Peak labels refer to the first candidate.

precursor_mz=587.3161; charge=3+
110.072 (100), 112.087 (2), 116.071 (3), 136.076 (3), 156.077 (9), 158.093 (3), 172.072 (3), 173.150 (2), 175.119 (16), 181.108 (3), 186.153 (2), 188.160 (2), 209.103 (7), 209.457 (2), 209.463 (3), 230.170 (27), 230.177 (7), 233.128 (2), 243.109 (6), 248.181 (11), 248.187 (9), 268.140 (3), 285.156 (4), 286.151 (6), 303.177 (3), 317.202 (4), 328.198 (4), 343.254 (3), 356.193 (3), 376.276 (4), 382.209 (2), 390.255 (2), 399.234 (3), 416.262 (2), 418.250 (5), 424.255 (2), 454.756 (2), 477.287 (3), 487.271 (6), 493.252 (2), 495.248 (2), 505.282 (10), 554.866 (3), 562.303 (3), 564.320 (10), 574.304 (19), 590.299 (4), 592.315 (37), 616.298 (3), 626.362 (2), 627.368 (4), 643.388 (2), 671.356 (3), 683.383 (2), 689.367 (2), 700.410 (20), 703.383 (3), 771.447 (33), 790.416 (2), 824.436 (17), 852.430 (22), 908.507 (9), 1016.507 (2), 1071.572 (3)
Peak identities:
mz,ion
175.119,y1+ +R
303.177,y2+ +Q
416.262,y3+ +L
643.388,y5+ +NL
700.410,y6+ +G
771.447,y7+ +A
908.507,y8+ +H
454.756,y8++
1071.572,y9+ +Y
317.202,b1+ +[TMT6plex]-S
418.250,b2+ +T
505.282,b3+ +S
592.315,b4+ +S
689.367,b5+ +P
852.430,b6+ +Y
495.248,b7++ +H
616.298,b10++ +AGN
158.093,y1-NH3+
286.151,y2-NH3+
399.234,y3-NH3+
626.362,y5-NH3+
683.383,y6-NH3+
487.271,b3-H2O+
574.304,b4-H2O+
671.356,b5-H2O+
390.255,a2+
477.287,a3+
564.320,a4+
824.436,a6+
172.072,internal-GN
181.108,internal-HA-CO
209.103,internal-HA
243.109,internal-AGN
285.156,internal-GNL
356.193,internal-AGNL
110.072,imm(H)
112.087,imm(R-NH3)
136.076,imm(Y)
230.170,cleaved tag
Proposed peptide: [TMT6plex]-STSSPYHAGNLLQR
ID confidence: secure
Other contenders: none close
Elemental formula: C73[13C]4H123N22[15N]O24; Error: +2.8 ppm; Explained intensity: 81%; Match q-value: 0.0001; Protein match: Inactive tyrosine-protein kinase PEAK1 (PEAK1, Q9H792); Location: 875-888; Organism: Homo sapiens; Precursor neutral mass: 1758.926 Da

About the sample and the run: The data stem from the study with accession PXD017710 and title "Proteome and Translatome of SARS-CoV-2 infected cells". organism=Homo sapiens. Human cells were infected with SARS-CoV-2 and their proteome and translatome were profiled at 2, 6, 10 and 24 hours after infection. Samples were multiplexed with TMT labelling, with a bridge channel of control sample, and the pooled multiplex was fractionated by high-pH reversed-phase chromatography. Conditions of this sample: run type: fraction series; material: cells; fraction: 8. The peptides come from proteins digested with trypsin. Instrument: Q Exactive HF; fragmentation: HCD.